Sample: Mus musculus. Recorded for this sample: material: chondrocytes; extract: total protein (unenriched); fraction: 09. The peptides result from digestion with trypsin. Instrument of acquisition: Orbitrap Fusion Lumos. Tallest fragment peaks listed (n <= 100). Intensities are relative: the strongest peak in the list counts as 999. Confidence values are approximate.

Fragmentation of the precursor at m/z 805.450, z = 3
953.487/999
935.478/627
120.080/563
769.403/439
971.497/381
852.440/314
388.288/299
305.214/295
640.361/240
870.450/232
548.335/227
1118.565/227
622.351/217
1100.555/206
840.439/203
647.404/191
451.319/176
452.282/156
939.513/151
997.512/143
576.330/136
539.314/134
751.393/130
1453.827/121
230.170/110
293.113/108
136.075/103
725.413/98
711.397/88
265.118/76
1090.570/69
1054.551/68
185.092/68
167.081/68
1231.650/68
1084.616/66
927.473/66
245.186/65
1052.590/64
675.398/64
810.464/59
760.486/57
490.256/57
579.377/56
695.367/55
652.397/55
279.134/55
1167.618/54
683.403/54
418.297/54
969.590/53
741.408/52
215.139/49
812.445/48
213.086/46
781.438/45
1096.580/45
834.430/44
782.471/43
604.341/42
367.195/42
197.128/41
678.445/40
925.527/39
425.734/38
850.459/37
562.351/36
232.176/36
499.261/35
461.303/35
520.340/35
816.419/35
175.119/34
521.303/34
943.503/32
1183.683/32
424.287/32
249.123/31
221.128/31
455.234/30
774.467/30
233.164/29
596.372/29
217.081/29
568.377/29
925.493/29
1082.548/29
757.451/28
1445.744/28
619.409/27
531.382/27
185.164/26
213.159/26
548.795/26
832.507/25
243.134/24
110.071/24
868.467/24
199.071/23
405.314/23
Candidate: (tmtpro)-FSTETTFLVDK(tmtpro)YEIL (99%)
Calculated mass: 2413.3278 Da
Organism: Mus musculus
Order taken from the database: K11-E13
Annotated peaks: 120.08: imm(F) | 136.08: imm(Y) | 185.16: internal-LV-CO | 213.16: internal-LV | 215.14: internal-EI-CO | 221.13: internal-TF-CO | 243.13: internal-EI | 245.19: y2+ | 249.12: internal-TF | 265.12: internal-YE-CO | 293.11: internal-YE | 305.21: whole tag | 424.29: a1+ | 452.28: b1+ | 520.34: internal-DK(tmtpro)-CO | 521.30: b2-H2O+ | 539.31: b2+ | 548.34: internal-DK(tmtpro) | 568.38: internal-K(tmtpro)Y-CO | 596.37: internal-K(tmtpro)Y | 622.35: b3-H2O+ | 640.36: b3+ | 647.40: internal-VDK(tmtpro) | 711.40: internal-DK(tmtpro)Y | 725.41: internal-K(tmtpro)YE | 741.41: a4+ | 751.39: b4-H2O+ | 760.49: internal-LVDK(tmtpro) | 769.40: b4+ | 810.46: internal-VDK(tmtpro)Y | 840.44: internal-DK(tmtpro)YE | 852.44: b5-H2O+ | 870.45: b5+ | 943.50: a6+ | 953.49: b6-H2O+ | 969.59: y5+ | 971.50: b6+ | 1084.62: y6+ | 1090.57: a7+ | 1100.56: b7-H2O+ | 1118.57: b7+ | 1183.68: y7+ | 1231.65: b8+ | 1445.74: b10+